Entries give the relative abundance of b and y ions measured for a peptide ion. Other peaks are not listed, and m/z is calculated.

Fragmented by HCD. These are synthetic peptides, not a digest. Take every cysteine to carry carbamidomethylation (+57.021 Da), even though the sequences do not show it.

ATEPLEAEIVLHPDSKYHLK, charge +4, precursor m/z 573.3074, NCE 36
147.113;147 y1
173.092;320 b2
260.197;155 y2
302.135;43 b3
388.227;140 y6^2+
397.256;174 y3
399.187;64 b4
446.251;21 y11^3+
494.267;175 y8^2+
512.271;66 b5
560.319;167 y4
562.796;264 y9^2+
619.338;87 y10^2+
641.314;41 b6
663.698;34 y17^3+
668.872;211 y11^2+
688.414;20 y5
712.351;32 b7
725.414;143 y12^2+
775.446;182 y6
789.936;74 y13^2+
825.454;167 y14^2+
889.975;149 y15^2+
890.473;239 y7
946.517;80 y16^2+
987.526;999 y8
1124.585;198 y9
1237.669;91 y10
1336.737;35 y11

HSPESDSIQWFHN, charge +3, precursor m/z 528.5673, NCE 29
133.061;176 y1
225.098;199 b2
270.120;581 y2
366.167;111 y5^2+
417.188;421 y3
451.194;146 b4
603.267;544 y4
653.253;355 b6
731.326;431 y5
740.285;999 b7
853.369;176 b8

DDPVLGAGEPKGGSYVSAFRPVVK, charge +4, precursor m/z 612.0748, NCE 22
147.113;23 y1
231.061;293 b2
328.114;128 b3
427.182;155 b4
531.303;71 y15^3+
540.266;149 b5
540.272;149 b11^2+
574.318;11 y16^3+
593.325;58 y17^3+
597.288;35 b6
597.293;35 b13^2+
617.004;59 y18^3+
636.011;999 y19^3+
673.706;829 y20^3+
683.878;18 y13^2+
706.728;251 y21^3+
739.079;894 y22^3+
796.451;36 y15^2+
953.513;18 y19^2+
1010.055;20 y20^2+

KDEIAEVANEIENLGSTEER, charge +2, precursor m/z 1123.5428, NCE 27
175.119;233 y1
244.129;258 b2
304.162;257 y2
373.172;182 b3
433.204;100 y3
486.256;385 b4
534.252;166 y4
557.293;365 b5
621.284;211 y5
678.305;787 y6
686.336;495 b6
785.404;999 b7
791.389;317 y7
856.441;540 b8
905.432;457 y8
970.484;171 b9
1034.475;556 y9
1059.495;71 y19^2+
1099.527;318 b10
1147.559;469 y10
1212.611;195 b11
1276.602;155 y11
1341.653;95 b12
1390.645;301 y12
1461.682;405 y13
1560.750;94 y14

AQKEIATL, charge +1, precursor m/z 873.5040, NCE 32
200.103;391 b2
233.150;40 y2
328.198;240 b3
457.241;999 b4
570.325;414 b5
641.362;202 b6
674.408;163 y6
742.409;114 b7

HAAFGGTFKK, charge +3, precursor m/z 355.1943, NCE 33
147.113;418 y1
209.103;999 b2
242.619;71 b5^2+
262.166;79 y4^2+
275.208;342 y2
280.140;998 b3
422.276;275 y3
427.209;376 b4
484.230;77 b5
523.324;101 y4
541.252;88 b6
580.345;96 y5
637.367;204 y6

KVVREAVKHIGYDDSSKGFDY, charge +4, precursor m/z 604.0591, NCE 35
182.081;999 y1
228.171;65 b2
297.108;354 y2
349.886;17 b9^3+
387.580;29 b10^3+
391.748;32 b7^2+
406.587;23 b11^3+
455.795;34 b8^2+
483.340;18 b4
499.284;84 b13^3+
524.325;192 b9^2+
537.626;63 b14^3+
566.637;21 b15^3+
580.867;242 b10^2+
609.378;99 b11^2+
612.383;27 b5
629.293;146 y5
657.353;52 b18^3+
683.420;80 b6
690.909;51 b12^2+
706.376;42 b19^3+
716.325;156 y6
729.355;46 y19^3+
744.718;105 b20^3+
748.423;85 b13^2+
762.378;99 y20^3+
782.488;264 b7
803.357;118 y7
805.936;136 b14^2+
849.452;69 b15^2+
892.968;150 b16^2+
910.583;193 b8
918.384;83 y8
1033.411;45 y9
1047.642;24 b9
1253.496;67 y11

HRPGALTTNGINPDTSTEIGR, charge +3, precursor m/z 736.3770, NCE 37
175.119;79 y1
232.140;110 y2
294.167;337 b2
316.685;65 b6^2+
345.224;200 y3
367.209;114 b7^2+
417.733;30 b8^2+
474.267;108 y4
474.754;132 b9^2+
488.241;110 y9^2+
503.265;527 b10^2+
519.279;116 b5
575.315;150 y5
616.828;33 b12^2+
632.363;187 b6
662.347;199 y6
733.410;99 b7
763.394;653 y7
834.458;50 b8
878.421;287 y8
948.501;69 b9
975.474;999 y9
988.495;56 b19^2+
1005.522;510 b10
1089.517;370 y10
1118.607;75 b11
1202.601;25 y11
1232.649;117 b12
1259.623;26 y12

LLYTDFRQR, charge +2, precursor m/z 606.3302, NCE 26
175.119;320 y1
227.175;437 b2
303.178;79 y2
303.677;999 y4^2+
390.239;68 b3
493.246;514 y7^2+
549.788;85 y8^2+
721.374;181 y5
985.485;196 y7
1037.542;84 b8

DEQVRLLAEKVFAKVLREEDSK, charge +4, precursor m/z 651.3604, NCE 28
147.113;48 y1
234.145;452 y2
245.077;45 b2
314.656;9 b5^2+
349.172;10 y3
474.265;29 y12^3+
516.963;39 y13^3+
552.306;16 y9^2+
583.656;28 y15^3+
587.825;20 y10^2+
641.362;71 b11^2+
661.359;124 y11^2+
710.893;133 y12^2+
711.079;20 y18^3+
752.090;23 b19^3+
774.941;40 y13^2+
786.788;59 y20^3+
790.432;999 b20^3+
814.462;19 b14^2+
819.443;57 b21^3+
839.462;35 y14^2+
854.473;49 b7
874.981;46 y15^2+
925.510;33 b8
1054.553;40 b9
1182.648;17 b10

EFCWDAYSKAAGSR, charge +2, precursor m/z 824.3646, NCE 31
175.119;79 y1
262.151;31 y2
277.118;148 b2
319.172;178 y3
338.690;8 y7^2+
390.210;232 y4
420.222;20 y8^2+
437.149;407 b3
455.741;91 y9^2+
461.247;391 y5
513.254;74 y10^2+
589.342;211 y6
606.294;200 y11^2+
623.228;29 b4
676.374;695 y7
686.309;882 y12^2+
738.255;45 b5
759.843;227 y13^2+
809.292;56 b6
839.437;654 y8
910.474;741 y9
972.356;24 b7
1025.501;999 y10
1059.388;11 b8
1211.580;648 y11
1258.520;25 b10
1329.557;19 b11
1371.611;210 y12

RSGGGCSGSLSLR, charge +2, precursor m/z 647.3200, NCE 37
175.119;999 y1
288.203;140 y2
719.405;152 y7
806.321;192 b9
919.405;164 b10
1006.437;264 b11
1050.500;192 y11
1119.521;174 b12
1137.532;363 y12

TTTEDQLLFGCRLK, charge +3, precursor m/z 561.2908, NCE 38
147.113;261 y1
203.103;380 b2
260.197;49 y2
390.713;108 y6^2+
416.298;51 y3
447.255;35 y7^2+
503.797;44 y8^2+
567.826;68 y9^2+
576.329;92 y4
625.340;48 y10^2+
633.350;632 y5
689.861;58 y11^2+
740.385;62 y12^2+
780.419;999 y6
893.503;531 y7
1006.587;178 y8
1134.645;46 y9
1249.672;49 y10

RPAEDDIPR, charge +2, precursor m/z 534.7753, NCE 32
175.119;209 y1
254.161;60 b2
272.172;178 y2
325.198;4 b3
342.651;5 b6^2+
385.256;999 y3
454.241;47 b4
456.725;100 y8^2+
500.283;313 y4
569.268;316 b5
615.310;52 y5
684.295;973 b6
744.352;25 y6
797.379;192 b7
815.389;78 y7
894.432;43 b8
912.442;295 y8